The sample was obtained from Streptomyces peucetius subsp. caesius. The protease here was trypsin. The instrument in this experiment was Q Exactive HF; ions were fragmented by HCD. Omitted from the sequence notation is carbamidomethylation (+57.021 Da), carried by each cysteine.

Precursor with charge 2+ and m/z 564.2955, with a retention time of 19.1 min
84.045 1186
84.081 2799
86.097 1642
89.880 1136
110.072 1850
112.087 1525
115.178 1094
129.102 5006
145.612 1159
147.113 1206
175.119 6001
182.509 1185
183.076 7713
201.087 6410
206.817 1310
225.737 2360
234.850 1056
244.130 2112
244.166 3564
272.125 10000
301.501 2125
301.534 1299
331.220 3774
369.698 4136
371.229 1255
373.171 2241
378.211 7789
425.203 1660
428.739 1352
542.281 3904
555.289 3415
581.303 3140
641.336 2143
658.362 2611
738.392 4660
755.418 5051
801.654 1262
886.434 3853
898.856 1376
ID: (ac)-SAATPPTERR (prob. 99%)
Elemental formula: C46H78N16O17 | Calculated mass: 1126.5731 Da | Intensity explained: 66% | Backbone bonds with an ion: 6 of 9 | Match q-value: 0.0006 | Residues the ladder does not order: S1-A2, P6-E8
Fragment matches:
84.045 1186 <imm. E-H2O>
84.081 2799 <?>
86.097 1642 <?>
89.880 1136 <?>
110.072 1850 <?>
112.087 1525 <imm. R-NH3>
115.178 1094 <?>
129.102 5006 <?>
145.612 1159 <?>
147.113 1206 <?>
175.119 6001 <y1>
182.509 1185 <?>
183.076 7713 <b2-H2O>
201.087 6410 <b2>
206.817 1310 <?>
225.737 2360 <?>
234.850 1056 <?>
244.130 2112 <a3>
244.166 3564 <?>
272.125 10000 <b3>
301.501 2125 <?>
301.534 1299 <?>
331.220 3774 <y2>
369.698 4136 <y6-NH3 2+>
371.229 1255 <?>
373.171 2241 <b4>
378.211 7789 <y6 2+>
425.203 1660 <internal-PPTE>
428.739 1352 <y7 2+>
542.281 3904 <?>
555.289 3415 <parent-H2O 2+>
581.303 3140 <internal-PPTER>
641.336 2143 <y5-NH3>
658.362 2611 <y5>
738.392 4660 <y6-NH3>
755.418 5051 <y6>
801.654 1262 <?>
886.434 3853 <?>
898.856 1376 <?>